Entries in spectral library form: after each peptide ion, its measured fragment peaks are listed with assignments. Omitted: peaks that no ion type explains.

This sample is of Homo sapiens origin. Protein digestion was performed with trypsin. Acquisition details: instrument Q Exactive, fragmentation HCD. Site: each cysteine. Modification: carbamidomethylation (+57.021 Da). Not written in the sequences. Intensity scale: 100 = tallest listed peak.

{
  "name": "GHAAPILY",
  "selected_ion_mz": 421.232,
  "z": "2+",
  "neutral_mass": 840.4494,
  "data": [[70.0654, 10, "immonium P"], [86.0966, 100, "immonium L/I"], [110.0712, 6, "immonium H"], [136.0753, 23, "immonium Y"], [167.0917, 2, "a2"], [182.0806, 33, "y1"], [195.0866, 9, "b2"], [240.1333, 2, "int AAP"], [248.1120, 2, "b3-H2O"], [266.1238, 21, "b3"], [295.1637, 4, "y2"], [309.1660, 3, "a4"], [337.1602, 24, "b4"], [434.2135, 10, "b5"], [519.3013, 4, "a6"], [529.2870, 2, "b6-H2O"], [547.2982, 11, "b6"]]
}
Conf.: confident, 99%

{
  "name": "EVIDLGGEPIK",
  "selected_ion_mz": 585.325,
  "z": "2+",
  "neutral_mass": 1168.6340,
  "data": [[84.0445, 11, "immonium E-H2O"], [84.0810, 25, "immonium K-NH3"], [86.0967, 97, "immonium L/I"], [102.0548, 12, "a1"], [129.1024, 20, "y1-H2O"], [130.0861, 13, "y1-NH3"], [147.1125, 29, "y1"], [183.1487, 27, "int PI-CO"], [201.1230, 100, "a2"], [211.1070, 15, "b2-H2O"], [211.1435, 17, "int PI"], [229.1178, 52, "b2"], [244.0924, 8, "int GGE"], [260.1958, 6, "y2"], [324.1888, 8, "b3-H2O"], [357.1759, 8, "int LGGE"], [357.2488, 56, "y3"], [439.2176, 10, "b4-H2O"], [543.3088, 8, "y5"], [600.3342, 37, "y6"], [713.4183, 27, "y7"], [828.4489, 35, "y8"]]
}
Conf.: confident, 99%